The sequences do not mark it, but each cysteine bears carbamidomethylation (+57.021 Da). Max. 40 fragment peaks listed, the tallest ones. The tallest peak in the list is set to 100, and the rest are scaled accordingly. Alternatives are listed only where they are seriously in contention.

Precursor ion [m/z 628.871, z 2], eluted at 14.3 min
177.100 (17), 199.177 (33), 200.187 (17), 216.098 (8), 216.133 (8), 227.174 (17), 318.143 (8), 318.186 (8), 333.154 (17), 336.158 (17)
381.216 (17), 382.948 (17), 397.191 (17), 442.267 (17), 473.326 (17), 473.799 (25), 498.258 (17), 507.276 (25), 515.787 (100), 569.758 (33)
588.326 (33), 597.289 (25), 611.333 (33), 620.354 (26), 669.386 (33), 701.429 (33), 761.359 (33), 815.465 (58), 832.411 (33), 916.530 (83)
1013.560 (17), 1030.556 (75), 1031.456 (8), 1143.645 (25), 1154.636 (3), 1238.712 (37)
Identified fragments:
  199.177 a2
  216.098 internal-NT
  227.174 b2
  442.267 b4
  473.326 y4
  507.276 y9-17^2
  515.787 y9^2
  620.354 p-17^2
  669.386 b6
  701.429 y6
  815.465 y7
  916.530 y8
  1030.556 y9
  1143.645 y10
Candidate sequences:
- LLNTNIDGRIK (99%)
Formula: C54H97N17O17; Share of listed intensity explained: 56%; Bonds covered: 7 of 10; Observed mass: 1255.727 Da; Residues whose order the peaks leave open: G8-K11

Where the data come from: Sample conditions: organism: Schwanniomyces etchellsii; strain: CECT 11406; material: yeast cells. The proteins were cleaved with trypsin. The spectra were recorded on TripleTOF 6600+.